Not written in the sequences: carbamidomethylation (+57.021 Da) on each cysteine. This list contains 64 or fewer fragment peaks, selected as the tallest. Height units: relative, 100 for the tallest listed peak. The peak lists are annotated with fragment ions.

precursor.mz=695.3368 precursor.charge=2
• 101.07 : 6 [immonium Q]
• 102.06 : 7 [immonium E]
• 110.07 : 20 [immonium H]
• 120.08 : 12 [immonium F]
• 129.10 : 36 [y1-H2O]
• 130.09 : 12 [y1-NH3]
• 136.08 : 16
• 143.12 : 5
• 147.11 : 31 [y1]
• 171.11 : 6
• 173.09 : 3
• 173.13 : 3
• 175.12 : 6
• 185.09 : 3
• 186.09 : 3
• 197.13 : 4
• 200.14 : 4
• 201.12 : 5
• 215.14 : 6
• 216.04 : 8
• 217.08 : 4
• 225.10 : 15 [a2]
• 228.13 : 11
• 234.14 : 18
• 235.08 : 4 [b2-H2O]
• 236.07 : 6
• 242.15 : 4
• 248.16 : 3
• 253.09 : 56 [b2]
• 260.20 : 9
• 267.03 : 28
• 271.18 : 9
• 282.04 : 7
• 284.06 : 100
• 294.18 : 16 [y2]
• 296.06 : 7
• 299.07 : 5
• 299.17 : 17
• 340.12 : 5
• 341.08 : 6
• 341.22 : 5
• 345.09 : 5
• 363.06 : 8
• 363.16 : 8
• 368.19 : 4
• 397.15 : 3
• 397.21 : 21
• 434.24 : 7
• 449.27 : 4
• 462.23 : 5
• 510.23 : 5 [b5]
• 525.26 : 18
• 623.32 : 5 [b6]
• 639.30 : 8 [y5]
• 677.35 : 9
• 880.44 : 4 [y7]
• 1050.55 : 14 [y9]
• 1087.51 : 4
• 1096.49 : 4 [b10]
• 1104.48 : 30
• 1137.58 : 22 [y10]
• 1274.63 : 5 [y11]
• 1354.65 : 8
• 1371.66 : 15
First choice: DHSGLLQSEEFK
Confidence: 99%
Formula: C60H92N16O22
Monoisotopic mass: 1388.6572 Da
Error: +1.3 ppm
Explained intensity: 37%
Protein: Alpha-actinin-4 isoform X2 (actn4, A0A8M9QL95)
Protein positions: 770-781
Observed mass: 1388.659 Da
Residues whose order the peaks leave open: G4-L5, S8-E10

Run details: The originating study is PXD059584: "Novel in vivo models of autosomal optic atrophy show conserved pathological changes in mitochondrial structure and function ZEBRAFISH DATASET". Sample from Danio rerio. Conditions of this sample: material: larval heads. The digestion used trypsin. MS instrument: Q Exactive. Processing: isotope clusters collapsed and converted to charge 1; other peaks left as measured.